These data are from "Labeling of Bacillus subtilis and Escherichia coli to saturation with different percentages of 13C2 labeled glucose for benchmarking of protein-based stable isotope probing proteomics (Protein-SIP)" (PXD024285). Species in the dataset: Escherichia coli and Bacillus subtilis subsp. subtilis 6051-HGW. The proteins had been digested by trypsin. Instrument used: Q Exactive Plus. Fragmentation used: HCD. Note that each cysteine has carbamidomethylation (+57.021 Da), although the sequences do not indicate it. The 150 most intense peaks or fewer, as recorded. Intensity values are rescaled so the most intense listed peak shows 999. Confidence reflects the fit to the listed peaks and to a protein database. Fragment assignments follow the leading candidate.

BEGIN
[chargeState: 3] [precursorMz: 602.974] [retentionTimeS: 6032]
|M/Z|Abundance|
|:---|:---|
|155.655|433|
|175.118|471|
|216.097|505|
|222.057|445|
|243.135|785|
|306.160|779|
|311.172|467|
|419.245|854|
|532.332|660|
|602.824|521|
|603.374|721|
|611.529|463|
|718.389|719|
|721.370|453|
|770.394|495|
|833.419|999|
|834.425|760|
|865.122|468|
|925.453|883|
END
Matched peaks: y1 at 175.118, internal TN at 216.097, internal LE at 243.135, y2 at 306.160, y3 at 419.245, y4 at 532.332, y6 at 718.389, b8 at 770.394, y7 at 833.419, y7 isotope at 834.425
Sequence: AALEAVTNGFDDALIMR
Posterior probability: 90%
Modifications: none
Share of listed intensity explained: 59%
Taxon: Bacillus subtilis